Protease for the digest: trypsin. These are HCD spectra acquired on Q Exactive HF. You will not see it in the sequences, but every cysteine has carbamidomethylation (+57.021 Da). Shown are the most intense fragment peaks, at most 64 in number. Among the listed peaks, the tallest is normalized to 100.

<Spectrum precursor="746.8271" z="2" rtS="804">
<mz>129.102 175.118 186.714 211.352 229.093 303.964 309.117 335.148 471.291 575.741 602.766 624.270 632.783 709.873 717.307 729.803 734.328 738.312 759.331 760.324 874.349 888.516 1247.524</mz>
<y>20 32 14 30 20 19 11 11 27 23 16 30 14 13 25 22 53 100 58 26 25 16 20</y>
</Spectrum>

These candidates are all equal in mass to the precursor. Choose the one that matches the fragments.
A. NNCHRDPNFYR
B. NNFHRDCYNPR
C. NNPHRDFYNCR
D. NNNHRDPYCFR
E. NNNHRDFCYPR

Which one? C, NNPHRDFYNCR. How many b and y ions match? 3 for A, 3 for B, 6 for C, 3 for D and 3 for E.

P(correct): 99%
Ion assignments:
y1: 175.12
b2: 229.09
b3-NH3: 309.12
y2: 335.15
y8-NH3++: 575.74
y9-NH3++: 624.27
y9++: 632.78
b6-NH3: 717.31
b6: 734.33
precursor-NH3++: 738.31
y6: 874.35
y9-NH3: 1247.52